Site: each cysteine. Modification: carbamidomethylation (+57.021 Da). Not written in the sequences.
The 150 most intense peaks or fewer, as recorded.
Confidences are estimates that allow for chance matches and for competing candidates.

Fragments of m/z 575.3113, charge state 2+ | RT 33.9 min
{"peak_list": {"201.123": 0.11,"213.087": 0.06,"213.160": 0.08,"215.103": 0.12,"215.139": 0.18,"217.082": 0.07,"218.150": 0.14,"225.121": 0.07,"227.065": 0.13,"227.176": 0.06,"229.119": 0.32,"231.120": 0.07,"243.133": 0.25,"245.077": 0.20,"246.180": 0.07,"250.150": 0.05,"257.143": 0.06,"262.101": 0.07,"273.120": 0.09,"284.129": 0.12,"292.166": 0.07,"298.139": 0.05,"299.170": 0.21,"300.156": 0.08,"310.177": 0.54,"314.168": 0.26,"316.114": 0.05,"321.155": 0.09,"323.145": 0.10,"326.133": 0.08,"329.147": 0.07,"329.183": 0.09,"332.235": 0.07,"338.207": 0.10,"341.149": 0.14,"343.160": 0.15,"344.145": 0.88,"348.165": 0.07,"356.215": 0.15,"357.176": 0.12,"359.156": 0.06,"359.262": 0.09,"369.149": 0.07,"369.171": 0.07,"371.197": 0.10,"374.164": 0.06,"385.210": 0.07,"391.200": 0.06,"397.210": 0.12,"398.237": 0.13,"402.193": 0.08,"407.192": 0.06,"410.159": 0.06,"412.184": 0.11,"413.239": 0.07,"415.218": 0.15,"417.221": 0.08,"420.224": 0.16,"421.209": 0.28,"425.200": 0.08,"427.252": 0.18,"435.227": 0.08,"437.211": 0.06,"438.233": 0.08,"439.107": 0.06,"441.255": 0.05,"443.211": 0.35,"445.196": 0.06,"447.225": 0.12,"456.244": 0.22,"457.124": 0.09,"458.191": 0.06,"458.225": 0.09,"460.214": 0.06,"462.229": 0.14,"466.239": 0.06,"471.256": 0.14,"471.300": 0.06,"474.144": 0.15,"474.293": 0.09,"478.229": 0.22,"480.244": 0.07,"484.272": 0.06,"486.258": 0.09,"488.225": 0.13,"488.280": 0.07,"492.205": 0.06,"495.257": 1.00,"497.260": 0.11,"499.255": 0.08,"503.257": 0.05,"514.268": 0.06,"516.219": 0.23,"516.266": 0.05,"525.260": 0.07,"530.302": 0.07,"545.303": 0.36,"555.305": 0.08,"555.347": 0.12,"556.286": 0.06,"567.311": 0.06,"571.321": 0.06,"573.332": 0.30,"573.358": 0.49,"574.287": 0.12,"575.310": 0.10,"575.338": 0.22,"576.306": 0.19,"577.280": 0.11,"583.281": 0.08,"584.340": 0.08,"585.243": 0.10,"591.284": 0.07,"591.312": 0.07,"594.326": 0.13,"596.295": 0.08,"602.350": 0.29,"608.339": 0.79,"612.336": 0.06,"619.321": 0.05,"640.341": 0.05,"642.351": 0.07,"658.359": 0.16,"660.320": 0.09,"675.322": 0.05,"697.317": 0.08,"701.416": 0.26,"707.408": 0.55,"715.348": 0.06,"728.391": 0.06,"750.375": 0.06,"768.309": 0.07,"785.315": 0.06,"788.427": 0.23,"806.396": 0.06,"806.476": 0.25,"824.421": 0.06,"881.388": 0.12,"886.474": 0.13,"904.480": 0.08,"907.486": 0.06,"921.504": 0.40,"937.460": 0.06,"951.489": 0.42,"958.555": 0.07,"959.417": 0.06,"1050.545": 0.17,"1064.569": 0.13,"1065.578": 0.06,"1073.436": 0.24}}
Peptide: VEDVVIGQYK
Conf.: 99%
Modifications: none | Elemental formula: C52H84N12O17 | Explained intensity: 37% | Backbone bonds with an ion: 8 of 9 | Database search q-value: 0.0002 | Measured neutral mass: 1148.608 Da | Stretches of unproven order: Y9-K10
What each peak is:
495.257	y4
344.145	b3
608.339	y5
707.408	y6
310.177	y2
921.504	y8
443.211	b4
229.119	b2
421.209	y3-NH3
314.168	int. DVV
806.476	y7
478.229	y4-NH3
299.170	int. IGQ
427.252	int. DVVI
1050.545	y9
420.224	y3-H2O
415.218	a4
398.237	int. VIGQ
201.123	a2
575.310	prec^2
326.133	b3-H2O
425.200	b4-H2O
438.233	y3
904.480	y8-NH3
591.312	y5-NH3
292.166	y2-H2O

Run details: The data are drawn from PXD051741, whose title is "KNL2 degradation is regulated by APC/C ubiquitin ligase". In terms of species, the sample is from Arabidopsis thaliana. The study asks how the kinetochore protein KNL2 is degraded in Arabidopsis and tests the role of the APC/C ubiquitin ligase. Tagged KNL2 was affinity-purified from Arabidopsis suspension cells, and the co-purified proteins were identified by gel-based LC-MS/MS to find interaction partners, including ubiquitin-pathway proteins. Conditions of this sample: extract: IgG bead affinity purification, in-gel tryptic digest. The digestion used trypsin. MS instrument: maXis.